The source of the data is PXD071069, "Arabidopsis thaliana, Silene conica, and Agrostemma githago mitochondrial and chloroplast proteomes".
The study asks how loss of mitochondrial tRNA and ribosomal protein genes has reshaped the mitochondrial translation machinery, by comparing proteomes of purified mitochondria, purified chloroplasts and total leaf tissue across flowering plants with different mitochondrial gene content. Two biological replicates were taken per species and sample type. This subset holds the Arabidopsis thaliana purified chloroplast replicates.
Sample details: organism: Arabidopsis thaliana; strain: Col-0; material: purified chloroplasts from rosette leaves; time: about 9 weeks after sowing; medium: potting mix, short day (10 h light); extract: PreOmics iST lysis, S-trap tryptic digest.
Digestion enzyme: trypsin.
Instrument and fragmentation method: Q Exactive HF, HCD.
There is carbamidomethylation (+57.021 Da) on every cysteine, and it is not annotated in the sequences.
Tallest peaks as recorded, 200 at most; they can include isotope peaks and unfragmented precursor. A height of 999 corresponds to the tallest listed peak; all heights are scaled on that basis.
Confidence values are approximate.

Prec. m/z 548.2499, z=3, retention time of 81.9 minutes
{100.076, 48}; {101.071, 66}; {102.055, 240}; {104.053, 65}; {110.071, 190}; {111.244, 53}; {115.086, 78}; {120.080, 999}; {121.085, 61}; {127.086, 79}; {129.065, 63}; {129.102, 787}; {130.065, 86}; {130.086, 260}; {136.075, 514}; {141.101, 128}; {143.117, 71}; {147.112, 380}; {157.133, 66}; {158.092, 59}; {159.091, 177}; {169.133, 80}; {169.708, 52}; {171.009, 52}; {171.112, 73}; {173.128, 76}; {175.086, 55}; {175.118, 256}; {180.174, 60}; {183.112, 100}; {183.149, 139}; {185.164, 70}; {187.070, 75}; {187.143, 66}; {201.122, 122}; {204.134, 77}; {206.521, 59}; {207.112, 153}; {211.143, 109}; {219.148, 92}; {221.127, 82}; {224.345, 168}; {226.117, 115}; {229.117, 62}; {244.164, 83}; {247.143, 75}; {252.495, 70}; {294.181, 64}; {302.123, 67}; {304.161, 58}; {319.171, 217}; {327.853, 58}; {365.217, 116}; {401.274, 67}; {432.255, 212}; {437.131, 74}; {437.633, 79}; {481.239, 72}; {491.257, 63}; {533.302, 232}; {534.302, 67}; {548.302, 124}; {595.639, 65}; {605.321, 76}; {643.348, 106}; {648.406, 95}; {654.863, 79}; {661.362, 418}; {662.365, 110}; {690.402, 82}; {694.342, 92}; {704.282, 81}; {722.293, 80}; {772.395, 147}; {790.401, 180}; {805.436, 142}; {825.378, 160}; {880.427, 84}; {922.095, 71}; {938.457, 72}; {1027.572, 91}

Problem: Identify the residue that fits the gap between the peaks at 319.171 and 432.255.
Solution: Taking the difference yields 113.084, in agreement with leucine or isoleucine (L/I), residue mass 113.084.

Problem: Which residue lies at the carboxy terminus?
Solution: Arginine (R).

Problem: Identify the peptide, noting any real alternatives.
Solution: QDYIDSMEGATLSGR - 0.99

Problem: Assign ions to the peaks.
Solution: 101.071 = a1 | 102.055 = Imm-E | 104.053 = Imm-M | 136.075 = Imm-Y | 158.092 = y1-NH3 | 175.118 = y1 | 319.171 = y3 | 432.255 = y4 | 533.302 = y5 | 534.302 = y5 isotope | 643.348 = y7-H2O | 661.362 = y7 | 662.365 = y7 isotope | 704.282 = b6-H2O | 722.293 = b6 | 772.395 = y8-H2O | 790.401 = y8

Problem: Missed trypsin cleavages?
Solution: No missed cleavages.